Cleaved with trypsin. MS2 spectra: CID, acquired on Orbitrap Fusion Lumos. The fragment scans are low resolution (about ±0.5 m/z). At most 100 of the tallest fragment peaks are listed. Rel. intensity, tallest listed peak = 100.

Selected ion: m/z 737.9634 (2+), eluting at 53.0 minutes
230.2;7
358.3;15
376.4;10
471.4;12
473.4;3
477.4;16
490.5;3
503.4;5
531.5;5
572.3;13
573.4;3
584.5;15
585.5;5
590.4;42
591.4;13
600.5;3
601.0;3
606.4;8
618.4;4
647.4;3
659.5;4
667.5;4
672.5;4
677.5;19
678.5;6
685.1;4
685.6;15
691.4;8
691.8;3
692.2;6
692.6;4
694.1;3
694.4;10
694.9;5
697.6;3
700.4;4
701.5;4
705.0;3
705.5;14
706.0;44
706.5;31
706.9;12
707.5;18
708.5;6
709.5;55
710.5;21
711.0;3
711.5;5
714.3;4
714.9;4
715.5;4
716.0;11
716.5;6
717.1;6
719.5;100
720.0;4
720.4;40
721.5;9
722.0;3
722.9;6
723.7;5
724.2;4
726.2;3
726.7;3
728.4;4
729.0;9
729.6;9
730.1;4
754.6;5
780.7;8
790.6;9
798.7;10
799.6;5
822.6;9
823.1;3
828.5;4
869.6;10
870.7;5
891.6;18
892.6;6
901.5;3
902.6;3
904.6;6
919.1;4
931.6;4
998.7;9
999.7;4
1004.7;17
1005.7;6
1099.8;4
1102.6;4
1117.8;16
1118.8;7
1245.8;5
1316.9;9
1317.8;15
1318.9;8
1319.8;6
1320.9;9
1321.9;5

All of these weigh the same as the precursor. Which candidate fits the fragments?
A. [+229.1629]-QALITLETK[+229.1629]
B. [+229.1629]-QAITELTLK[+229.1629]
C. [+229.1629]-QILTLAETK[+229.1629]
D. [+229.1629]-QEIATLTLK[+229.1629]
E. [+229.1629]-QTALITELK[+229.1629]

Choice C ([+229.1629]-QILTLAETK[+229.1629]). A count of matched b and y ions gives 9 for A, 5 for B, 16 for C, 6 for D and 7 for E.

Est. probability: 0.99
Ion assignments: y(1) (376.4) | y(2) (477.4) | y(3) (606.4) | y(4) (677.5) | y(5) (790.6) | y(6) (891.6) | y(7) (1004.7) | y(8) (1117.8) | b(1) (358.3) | b(2) (471.4) | b(3) (584.5) | b(4) (685.6) | b(5) (798.7) | b(6) (869.6) | b(7) (998.7) | y(4)-H2O (659.5) | b(4)-H2O (667.5) | b(5)-H2O (780.7) | precursor-H2O(2+) (729.0) | b(3)+i (585.5) | y(4)+i (678.5) | b(5)+i (799.6) | b(6)+i (870.7) | y(6)+i (892.6) | b(7)+i (999.7) | y(7)+i (1005.7) | y(8)+i (1118.8)